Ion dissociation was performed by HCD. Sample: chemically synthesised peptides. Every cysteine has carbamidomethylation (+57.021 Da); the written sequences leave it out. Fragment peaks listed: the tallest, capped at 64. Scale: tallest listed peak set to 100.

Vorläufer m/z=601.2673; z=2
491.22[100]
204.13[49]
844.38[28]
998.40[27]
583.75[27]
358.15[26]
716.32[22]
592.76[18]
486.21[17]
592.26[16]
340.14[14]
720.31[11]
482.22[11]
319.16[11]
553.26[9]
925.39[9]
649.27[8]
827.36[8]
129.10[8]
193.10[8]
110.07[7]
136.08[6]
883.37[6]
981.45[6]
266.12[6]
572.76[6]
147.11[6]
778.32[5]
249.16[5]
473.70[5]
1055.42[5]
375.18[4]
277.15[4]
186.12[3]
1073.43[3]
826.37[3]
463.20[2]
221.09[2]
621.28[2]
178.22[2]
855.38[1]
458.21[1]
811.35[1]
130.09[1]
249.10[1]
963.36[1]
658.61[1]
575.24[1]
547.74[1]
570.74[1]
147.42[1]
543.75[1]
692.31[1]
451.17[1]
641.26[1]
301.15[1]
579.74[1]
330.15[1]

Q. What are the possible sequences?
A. GYHQYAYDGK (firm)

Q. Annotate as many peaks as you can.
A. {"y8^2+": 491.22, "y2": 204.13, "y7": 844.38, "b8": 998.40, "b3": 358.15, "y6": 716.32, "p-17^2+": 592.76, "b4": 486.21, "p-18^2+": 592.26, "b3-18": 340.14, "b6": 720.31, "y4": 482.22, "y3": 319.16, "y5": 553.26, "b5": 649.27, "y7-17": 827.36, "y1-18": 129.10, "a2": 193.10, "Imm-H": 110.07, "Imm-Y": 136.08, "b7": 883.37, "y8": 981.45, "int HQ": 266.12, "y9^2+": 572.76, "y1": 147.11, "b9": 1055.42, "y2-18": 186.12, "y7-18": 826.37, "b2": 221.09, "a5": 621.28, "a7": 855.38, "a4": 458.21, "y1-17": 130.09, "a6": 692.31, "y3-18": 301.15, "a3": 330.15}

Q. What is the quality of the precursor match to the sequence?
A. The mass error is +0.1 ppm, as the calculated m/z is 601.2673.

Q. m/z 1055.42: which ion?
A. You are looking at b9 at m/z 1055.42, which corresponds to the first 9 residues (GYHQYAYDG), charge 1+.

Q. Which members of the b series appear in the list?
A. b2, b3, b4, b5, b6, b7, b8 and b9.